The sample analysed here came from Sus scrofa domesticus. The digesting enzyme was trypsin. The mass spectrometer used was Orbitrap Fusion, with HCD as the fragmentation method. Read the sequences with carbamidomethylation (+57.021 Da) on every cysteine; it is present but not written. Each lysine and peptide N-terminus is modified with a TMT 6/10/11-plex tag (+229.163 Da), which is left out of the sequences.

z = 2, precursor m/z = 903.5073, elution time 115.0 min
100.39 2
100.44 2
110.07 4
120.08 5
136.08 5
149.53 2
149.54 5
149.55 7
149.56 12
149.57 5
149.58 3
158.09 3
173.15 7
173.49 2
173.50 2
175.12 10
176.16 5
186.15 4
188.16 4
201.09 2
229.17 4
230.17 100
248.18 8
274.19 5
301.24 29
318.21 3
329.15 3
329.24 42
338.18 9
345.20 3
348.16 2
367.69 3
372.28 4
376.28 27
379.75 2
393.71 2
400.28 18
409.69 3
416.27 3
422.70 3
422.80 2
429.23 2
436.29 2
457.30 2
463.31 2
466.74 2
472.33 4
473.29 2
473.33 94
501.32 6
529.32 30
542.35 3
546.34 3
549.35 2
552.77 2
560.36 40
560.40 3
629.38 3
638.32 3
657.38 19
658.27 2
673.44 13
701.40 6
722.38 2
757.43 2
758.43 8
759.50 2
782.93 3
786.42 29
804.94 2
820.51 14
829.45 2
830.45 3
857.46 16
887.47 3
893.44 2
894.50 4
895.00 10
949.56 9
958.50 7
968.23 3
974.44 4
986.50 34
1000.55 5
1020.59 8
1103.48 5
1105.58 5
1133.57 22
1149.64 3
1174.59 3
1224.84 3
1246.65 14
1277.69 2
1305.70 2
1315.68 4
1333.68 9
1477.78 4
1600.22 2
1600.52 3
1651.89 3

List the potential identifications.
* VAEQEAEFLSPK (0.99)

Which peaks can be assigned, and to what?
imm. F = 120.08; AE internal = 201.09; cleaved tag = 230.17; a1 = 301.24; AEQ internal = 329.15; b1 = 329.24; AEF internal = 348.16; a2 = 372.28; y1 = 376.28; b2 = 400.28; y2 = 473.33; a3 = 501.32; b3 = 529.32; y3-H2O = 542.35; y3 = 560.36; a4 = 629.38; b4 = 657.38; y4 = 673.44; a5 = 758.43; b5 = 786.42; y5 = 820.51; b6 = 857.46; p-H2O++ = 894.50; p-NH3++ = 895.00; y6 = 949.56; a7 = 958.50; b7 = 986.50; y7 = 1020.59; a8 = 1105.58; b8 = 1133.57; y8 = 1149.64; b9 = 1246.65; y9 = 1277.69; a10 = 1305.70; b10-H2O = 1315.68; b10 = 1333.68; y11 = 1477.78

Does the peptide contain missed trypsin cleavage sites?
No missed cleavages.

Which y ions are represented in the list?
y1, y2, y3, y4, y5, y6, y7, y8, y9 and y11.

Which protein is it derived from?
Inter-alpha-trypsin inhibitor heavy chain H4 (ITIH4, P79263), residues 522 to 533 (shared; other genes: 17).